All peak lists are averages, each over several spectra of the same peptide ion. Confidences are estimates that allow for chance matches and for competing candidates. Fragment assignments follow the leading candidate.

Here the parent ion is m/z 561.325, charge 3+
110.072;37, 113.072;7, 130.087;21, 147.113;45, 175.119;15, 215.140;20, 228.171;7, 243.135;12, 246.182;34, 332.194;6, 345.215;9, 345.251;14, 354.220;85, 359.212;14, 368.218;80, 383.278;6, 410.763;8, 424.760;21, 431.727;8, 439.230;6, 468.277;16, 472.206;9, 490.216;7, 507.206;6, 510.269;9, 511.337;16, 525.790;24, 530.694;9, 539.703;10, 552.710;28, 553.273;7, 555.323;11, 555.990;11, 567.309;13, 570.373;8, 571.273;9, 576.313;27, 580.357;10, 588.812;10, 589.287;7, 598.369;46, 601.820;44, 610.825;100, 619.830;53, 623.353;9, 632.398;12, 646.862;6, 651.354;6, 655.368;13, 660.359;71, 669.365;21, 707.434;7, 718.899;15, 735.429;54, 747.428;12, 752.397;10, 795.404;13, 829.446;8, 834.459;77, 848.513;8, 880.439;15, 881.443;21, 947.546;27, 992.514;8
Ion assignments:
- y1 +K, 147.113
- y2 +V, 246.182
- y3 +V, 345.251
- y6 +TSV, 632.398
- y7 +D, 747.428
- y8 +S, 834.459
- y9 +I, 947.546
- b3 +RIL, 383.278
- b4 +Q, 511.337
- b5 +S, 598.369
- b6 +H, 735.429
- b6^2+, 368.218
- b7 +I, 848.513
- b7^2+, 424.760
- b8^2+ +S, 468.277
- b9^2+ +D, 525.790
- b10^2+ +T, 576.313
- b11^2+ +S, 619.830
- b12^2+ +V, 669.365
- b13^2+ +V, 718.899
- y1-17, 130.087
- y2-18, 228.171
- b5-18, 580.357
- b6-18^2+, 359.212
- b10-18^2+, 567.309
- b11-18^2+, 610.825
- b12-18^2+, 660.359
- a5, 570.373
- a6, 707.434
- parent-18^3+, 555.323
- Imm-H, 110.072
Assignment: RILQSHISDTSVVVK
Reliability: 99%
PTMs: none
Calculated monoisotopic mass: 1680.9523 Da
Intensity explained: 67%
Source protein: Keratin, type II cuticular Hb3 (KRT83, P78385)
Residues: 253-267
Protein's organism: Homo sapiens

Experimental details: The origin of the sample is Homo sapiens. The method of fragmentation was HCD.